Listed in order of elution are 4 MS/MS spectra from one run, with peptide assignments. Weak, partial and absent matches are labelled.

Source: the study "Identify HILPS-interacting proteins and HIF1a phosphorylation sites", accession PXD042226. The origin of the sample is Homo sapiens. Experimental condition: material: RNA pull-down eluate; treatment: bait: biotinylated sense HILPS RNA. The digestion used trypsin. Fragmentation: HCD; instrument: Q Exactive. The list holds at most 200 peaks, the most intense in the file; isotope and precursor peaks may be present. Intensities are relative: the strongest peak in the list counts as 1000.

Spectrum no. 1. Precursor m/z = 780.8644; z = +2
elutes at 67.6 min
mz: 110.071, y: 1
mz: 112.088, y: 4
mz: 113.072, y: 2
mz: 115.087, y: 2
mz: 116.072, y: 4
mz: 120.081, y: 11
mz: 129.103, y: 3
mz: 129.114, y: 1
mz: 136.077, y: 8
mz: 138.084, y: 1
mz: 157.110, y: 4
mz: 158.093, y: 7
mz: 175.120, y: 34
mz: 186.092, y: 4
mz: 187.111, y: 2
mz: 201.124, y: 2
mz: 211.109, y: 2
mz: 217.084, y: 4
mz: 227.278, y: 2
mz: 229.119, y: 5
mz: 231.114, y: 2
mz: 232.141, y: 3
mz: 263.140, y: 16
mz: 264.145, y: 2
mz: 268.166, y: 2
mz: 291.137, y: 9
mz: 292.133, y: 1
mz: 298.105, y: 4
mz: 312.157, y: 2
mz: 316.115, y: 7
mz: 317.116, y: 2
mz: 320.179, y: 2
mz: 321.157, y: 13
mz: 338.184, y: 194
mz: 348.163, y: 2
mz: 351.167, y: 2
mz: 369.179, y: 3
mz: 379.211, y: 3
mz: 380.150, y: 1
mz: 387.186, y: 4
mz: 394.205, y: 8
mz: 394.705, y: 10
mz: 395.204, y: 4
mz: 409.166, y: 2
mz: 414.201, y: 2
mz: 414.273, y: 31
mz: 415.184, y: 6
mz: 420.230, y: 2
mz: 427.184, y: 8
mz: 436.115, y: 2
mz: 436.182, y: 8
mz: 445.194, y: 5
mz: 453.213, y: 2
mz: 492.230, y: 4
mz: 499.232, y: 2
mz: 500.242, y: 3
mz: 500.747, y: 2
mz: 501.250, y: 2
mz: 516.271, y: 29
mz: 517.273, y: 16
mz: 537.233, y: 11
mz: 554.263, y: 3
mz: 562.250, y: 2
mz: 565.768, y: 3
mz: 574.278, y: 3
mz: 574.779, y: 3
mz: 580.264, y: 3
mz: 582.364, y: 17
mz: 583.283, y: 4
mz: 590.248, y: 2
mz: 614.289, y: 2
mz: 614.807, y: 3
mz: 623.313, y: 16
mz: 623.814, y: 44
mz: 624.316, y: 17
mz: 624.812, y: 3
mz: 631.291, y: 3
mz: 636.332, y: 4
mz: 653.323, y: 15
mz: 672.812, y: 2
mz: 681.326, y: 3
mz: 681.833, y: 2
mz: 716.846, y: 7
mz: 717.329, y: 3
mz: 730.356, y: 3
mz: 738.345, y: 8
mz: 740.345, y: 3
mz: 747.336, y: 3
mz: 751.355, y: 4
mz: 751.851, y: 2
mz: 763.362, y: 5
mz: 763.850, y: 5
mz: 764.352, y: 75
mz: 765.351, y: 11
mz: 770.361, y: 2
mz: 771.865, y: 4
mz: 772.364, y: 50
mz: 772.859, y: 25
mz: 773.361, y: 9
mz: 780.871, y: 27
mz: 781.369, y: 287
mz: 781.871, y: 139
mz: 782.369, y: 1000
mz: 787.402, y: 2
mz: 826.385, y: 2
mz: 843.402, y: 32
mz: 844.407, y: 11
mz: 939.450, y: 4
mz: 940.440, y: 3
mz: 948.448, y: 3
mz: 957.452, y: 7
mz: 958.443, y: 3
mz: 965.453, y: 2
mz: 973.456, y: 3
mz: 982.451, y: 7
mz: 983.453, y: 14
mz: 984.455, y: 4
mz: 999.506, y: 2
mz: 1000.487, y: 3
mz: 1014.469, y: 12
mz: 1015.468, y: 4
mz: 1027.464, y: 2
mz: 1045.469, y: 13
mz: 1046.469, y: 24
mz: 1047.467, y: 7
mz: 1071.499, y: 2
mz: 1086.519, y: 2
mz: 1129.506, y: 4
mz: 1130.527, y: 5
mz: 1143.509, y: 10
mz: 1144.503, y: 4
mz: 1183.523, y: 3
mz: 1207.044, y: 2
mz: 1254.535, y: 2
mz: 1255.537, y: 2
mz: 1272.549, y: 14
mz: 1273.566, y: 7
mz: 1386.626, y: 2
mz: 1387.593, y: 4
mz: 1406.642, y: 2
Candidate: Q[Deamidated]ADVFPDRDHFGR [95%]
Interpreted peaks:
mz,ion
772.364,precursor-NH3²⁺
175.120,y1
516.271,y4
780.871,precursor²⁺
772.859,precursor-NH3²⁺ isotope
623.313,y10²⁺
517.273,y4 isotope
1045.469,b9
120.081,imm(F)
773.361,precursor-NH3²⁺ 2nd isotope
394.205,y6²⁺
982.451,y8-NH3
316.115,b3
158.093,y1-NH3
415.184,b4
298.105,b3-H2O
112.088,imm(R-NH3)
1129.506,y9-NH3
771.865,precursor-H2O²⁺
157.110,y1-H2O
614.807,y10-NH3²⁺
631.291,y5
232.141,y2
500.242,y8²⁺
379.211,y3
317.116,b3 isotope
562.250,b5
1386.626,b12
500.747,y8²⁺ isotope
787.402,y6
770.361,y6-NH3
1027.464,b9-H2O
501.250,y8²⁺ 2nd isotope
110.071,imm(H)
129.114,imm(R)

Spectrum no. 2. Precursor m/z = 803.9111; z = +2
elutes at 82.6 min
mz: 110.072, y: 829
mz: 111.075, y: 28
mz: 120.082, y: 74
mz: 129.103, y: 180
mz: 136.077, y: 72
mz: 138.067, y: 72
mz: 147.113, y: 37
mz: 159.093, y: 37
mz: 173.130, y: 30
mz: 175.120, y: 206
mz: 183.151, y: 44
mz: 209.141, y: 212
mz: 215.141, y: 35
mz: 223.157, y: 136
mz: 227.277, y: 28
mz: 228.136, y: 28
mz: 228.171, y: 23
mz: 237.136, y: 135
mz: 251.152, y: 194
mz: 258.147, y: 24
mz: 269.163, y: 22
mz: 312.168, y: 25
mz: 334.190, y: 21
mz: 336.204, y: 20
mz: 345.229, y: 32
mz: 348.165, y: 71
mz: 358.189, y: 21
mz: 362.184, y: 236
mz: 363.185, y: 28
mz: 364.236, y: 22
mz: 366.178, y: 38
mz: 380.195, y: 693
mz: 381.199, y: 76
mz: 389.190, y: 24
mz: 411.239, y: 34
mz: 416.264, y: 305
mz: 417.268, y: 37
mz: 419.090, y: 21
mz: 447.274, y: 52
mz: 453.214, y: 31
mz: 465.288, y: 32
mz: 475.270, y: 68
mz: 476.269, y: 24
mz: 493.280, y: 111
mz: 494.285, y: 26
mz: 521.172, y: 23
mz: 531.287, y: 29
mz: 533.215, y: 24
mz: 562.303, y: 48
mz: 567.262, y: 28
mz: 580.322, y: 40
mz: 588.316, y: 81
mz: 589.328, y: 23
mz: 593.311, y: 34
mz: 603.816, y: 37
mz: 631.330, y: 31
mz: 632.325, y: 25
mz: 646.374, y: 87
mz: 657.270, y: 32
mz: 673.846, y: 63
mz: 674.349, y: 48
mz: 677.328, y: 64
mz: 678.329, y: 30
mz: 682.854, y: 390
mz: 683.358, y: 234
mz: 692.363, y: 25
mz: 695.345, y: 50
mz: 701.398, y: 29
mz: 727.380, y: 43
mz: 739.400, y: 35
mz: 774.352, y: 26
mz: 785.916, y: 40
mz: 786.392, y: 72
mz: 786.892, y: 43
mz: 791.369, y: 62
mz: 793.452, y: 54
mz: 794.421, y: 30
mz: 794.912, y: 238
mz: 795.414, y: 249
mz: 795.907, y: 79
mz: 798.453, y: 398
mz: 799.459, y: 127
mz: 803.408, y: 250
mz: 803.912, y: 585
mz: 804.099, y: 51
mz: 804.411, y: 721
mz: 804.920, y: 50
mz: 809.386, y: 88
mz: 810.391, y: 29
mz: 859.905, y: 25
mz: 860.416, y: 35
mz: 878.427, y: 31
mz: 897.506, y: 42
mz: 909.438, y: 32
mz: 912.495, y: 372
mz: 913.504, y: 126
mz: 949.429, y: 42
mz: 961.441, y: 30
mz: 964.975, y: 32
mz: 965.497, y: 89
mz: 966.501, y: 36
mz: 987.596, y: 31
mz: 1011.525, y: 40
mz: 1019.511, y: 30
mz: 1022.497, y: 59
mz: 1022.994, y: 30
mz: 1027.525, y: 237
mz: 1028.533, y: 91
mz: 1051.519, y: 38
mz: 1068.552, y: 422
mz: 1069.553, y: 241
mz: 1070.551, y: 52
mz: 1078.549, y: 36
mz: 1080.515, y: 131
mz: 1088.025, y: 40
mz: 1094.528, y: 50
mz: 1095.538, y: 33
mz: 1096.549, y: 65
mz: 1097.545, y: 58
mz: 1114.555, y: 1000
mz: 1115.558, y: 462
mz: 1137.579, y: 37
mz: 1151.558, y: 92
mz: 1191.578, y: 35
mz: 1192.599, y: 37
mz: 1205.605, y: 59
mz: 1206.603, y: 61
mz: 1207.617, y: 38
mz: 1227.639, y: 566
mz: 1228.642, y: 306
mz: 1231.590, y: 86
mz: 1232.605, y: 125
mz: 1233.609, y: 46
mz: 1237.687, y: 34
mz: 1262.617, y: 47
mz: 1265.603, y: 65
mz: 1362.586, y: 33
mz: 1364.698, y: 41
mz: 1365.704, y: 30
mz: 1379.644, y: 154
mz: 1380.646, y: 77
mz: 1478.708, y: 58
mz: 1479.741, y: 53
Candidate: KVNNADD[Carbamidomethyl]FPNLFR [35%]; alternatively something unlisted [65%]
Interpreted peaks:
mz,ion
804.411,precursor²⁺ isotope
803.912,precursor²⁺
795.414,precursor-H2O²⁺ isotope
794.912,precursor-H2O²⁺
175.120,y1
1379.644,y11
1080.515,y8
1151.558,y9
965.497,y7
646.374,y5
1380.646,y11 isotope
120.082,imm(F)
1265.603,y10
1478.708,y12
793.452,y6
966.501,y7 isotope
961.441,b8
228.171,b2

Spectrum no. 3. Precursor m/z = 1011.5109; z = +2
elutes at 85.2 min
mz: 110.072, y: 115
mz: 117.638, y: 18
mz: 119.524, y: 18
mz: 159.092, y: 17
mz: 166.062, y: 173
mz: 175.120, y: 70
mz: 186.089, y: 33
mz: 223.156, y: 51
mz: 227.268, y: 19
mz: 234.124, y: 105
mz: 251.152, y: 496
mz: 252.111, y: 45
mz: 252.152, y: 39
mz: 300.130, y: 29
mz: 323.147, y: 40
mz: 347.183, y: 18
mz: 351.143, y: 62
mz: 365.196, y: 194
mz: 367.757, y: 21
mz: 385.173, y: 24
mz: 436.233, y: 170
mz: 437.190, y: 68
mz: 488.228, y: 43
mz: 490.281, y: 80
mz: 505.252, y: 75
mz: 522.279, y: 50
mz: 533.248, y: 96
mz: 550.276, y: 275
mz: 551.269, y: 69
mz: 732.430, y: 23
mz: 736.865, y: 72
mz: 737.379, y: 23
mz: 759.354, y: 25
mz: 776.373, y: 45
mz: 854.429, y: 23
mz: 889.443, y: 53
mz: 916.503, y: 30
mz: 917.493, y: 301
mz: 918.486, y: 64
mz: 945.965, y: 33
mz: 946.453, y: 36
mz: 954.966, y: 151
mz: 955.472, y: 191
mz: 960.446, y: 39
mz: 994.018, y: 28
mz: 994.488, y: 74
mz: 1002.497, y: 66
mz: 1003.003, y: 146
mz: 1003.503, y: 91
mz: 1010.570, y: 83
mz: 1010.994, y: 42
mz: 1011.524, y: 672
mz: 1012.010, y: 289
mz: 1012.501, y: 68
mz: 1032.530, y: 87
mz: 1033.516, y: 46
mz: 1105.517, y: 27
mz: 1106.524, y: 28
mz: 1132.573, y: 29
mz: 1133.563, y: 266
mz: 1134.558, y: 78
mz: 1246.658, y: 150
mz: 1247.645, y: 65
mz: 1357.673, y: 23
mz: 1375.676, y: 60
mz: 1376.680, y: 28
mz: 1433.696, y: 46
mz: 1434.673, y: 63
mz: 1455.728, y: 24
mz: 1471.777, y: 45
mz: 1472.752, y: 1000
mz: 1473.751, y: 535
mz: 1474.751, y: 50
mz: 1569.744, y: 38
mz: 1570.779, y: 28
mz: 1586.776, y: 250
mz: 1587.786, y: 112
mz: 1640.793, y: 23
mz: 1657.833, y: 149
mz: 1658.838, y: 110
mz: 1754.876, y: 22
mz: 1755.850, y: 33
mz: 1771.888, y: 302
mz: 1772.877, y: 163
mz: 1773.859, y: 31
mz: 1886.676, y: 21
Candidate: IHNANPELTDGQIQ[Deamidated]AMLR [55%]; alternatively IHNANPELTDGQ[Deamidated]IQAMLR [40%]
Interpreted peaks under the best match:
mz,ion
1472.752,y13
1473.751,y13 isotope
251.152,b2
1771.888,y16
917.493,y8
550.276,b5
1133.563,y10
1586.776,y14
365.196,b3
955.472,y17²⁺ isotope
436.233,b4
1772.877,y16 isotope
954.966,y17²⁺
1246.658,y11
1657.833,y15
1003.003,precursor-NH3²⁺
110.072,imm(H)
1587.786,y14 isotope
1658.838,y15 isotope
533.248,b5-NH3
1003.503,precursor-NH3²⁺ isotope
1032.530,y9
490.281,y4
1134.558,y10 isotope
736.865,y13²⁺
175.120,y1
437.190,int. HNAN
1002.497,precursor-H2O²⁺
1375.676,y12
889.443,b8
223.156,a2
1474.751,y13 2nd isotope
522.279,a5
776.373,b7
252.111,int. HN
323.147,int. HNA
252.152,b2 isotope
1569.744,y14-NH3
946.453,y17-NH3²⁺
186.089,int. NA
945.965,y17-H2O²⁺
300.130,int. NAN
1376.680,y12 isotope
1106.524,b10 isotope
1105.517,b10
759.354,b7-NH3
1455.728,y13-NH3
1357.673,y12-H2O
1640.793,y15-NH3
1754.876,y16-NH3
347.183,b3-H2O

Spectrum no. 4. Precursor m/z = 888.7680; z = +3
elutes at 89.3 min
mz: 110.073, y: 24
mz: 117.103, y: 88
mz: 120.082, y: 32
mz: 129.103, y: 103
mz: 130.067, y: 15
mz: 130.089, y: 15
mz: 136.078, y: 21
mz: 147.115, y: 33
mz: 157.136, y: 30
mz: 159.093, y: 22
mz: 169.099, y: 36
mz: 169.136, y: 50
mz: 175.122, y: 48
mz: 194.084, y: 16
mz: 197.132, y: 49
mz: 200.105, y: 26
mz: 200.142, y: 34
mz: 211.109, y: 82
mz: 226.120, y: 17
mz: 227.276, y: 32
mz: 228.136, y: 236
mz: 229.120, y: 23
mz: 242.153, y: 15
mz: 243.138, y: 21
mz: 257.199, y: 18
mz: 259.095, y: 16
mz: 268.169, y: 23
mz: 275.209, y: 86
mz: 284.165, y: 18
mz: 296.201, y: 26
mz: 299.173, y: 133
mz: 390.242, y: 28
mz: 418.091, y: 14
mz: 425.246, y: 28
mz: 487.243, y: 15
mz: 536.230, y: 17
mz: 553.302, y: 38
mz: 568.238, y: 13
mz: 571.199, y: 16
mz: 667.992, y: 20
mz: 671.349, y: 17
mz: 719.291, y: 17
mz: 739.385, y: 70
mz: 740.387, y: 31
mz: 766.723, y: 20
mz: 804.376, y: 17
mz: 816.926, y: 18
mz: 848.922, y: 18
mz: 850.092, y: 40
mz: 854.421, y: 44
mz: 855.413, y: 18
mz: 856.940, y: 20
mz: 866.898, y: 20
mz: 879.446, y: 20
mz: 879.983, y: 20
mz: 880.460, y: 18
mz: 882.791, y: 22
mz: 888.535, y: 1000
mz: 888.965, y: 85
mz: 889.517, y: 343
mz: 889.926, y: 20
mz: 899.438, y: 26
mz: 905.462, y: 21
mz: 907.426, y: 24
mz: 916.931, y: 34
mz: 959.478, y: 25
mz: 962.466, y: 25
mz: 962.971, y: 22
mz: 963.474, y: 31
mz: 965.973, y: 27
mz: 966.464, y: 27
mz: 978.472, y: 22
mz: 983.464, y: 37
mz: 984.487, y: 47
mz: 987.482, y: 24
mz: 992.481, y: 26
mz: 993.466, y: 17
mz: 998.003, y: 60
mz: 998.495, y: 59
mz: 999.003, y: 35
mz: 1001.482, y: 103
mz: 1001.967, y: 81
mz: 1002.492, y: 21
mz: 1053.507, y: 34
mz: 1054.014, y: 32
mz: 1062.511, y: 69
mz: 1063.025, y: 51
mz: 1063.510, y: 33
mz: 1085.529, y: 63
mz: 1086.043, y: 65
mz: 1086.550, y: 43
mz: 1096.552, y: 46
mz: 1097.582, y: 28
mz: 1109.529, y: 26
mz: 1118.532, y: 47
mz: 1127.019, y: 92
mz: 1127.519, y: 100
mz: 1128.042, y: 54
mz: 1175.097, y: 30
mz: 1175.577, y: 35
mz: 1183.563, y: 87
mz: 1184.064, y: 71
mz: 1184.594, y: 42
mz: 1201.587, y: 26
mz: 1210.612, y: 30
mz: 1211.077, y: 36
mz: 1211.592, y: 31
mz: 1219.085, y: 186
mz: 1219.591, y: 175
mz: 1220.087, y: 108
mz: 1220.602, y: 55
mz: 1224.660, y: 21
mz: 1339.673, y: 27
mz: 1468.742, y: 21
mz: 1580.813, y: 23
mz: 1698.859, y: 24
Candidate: VQALEEANNDLENKIQ[Deamidated]DWYDKK [98%]
Interpreted peaks:
mz,ion
228.136,b2
1219.085,y20²⁺
1219.591,y20²⁺ isotope
299.173,b3
1220.087,y20²⁺ 2nd isotope
129.103,y1-H2O
1127.519,y18²⁺ isotope
1127.019,y18²⁺
1183.563,y19²⁺
275.209,y2
211.109,b2-NH3
1184.064,y19²⁺ isotope
739.385,y5
1062.511,y17²⁺
998.003,y16²⁺
1118.532,y18-NH3²⁺
1096.552,y8
854.421,y6
553.302,y4
983.464,y7
200.142,a2
1053.507,y17-H2O²⁺
147.115,y1
1054.014,y17-H2O²⁺ isotope
740.387,y5 isotope
963.474,b17²⁺
390.242,y3
200.105,int. QA
962.466,y15²⁺
1580.813,y12
229.120,int. DL
159.093,imm(W)
962.971,y15²⁺ isotope
1224.660,y9
905.462,y14²⁺
243.138,int. LE
136.078,imm(Y)
257.199,y2-H2O
855.413,b8
259.095,int. EE
130.089,y1-NH3